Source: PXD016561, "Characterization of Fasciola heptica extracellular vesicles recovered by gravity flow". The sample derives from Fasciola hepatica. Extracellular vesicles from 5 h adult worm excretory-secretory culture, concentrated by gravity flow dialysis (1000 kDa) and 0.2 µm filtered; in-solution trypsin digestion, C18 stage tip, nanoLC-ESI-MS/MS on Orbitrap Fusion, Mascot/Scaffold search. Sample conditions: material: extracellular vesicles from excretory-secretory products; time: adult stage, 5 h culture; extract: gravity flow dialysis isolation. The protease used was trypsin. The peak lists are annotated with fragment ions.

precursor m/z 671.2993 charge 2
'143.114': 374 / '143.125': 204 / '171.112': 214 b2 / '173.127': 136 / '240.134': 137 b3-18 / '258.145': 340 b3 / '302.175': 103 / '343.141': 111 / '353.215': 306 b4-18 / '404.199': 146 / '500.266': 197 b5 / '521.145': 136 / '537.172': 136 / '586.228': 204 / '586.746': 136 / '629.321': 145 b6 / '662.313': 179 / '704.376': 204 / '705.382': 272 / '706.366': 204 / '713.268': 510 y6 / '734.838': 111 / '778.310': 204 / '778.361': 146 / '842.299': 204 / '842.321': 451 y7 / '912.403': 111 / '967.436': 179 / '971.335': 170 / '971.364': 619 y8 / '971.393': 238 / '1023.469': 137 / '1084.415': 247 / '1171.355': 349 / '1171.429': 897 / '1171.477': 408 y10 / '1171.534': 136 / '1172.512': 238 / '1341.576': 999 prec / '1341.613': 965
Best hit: AVSLEEGMC(+57.02)M(+15.99)AK
Estimated probability: 60%
Alternative assignments: AVSLEEGM(+15.99)C(+57.02)MAK, 30%
The peaks do not settle the modification site.
Measured neutral mass: 1340.584 Da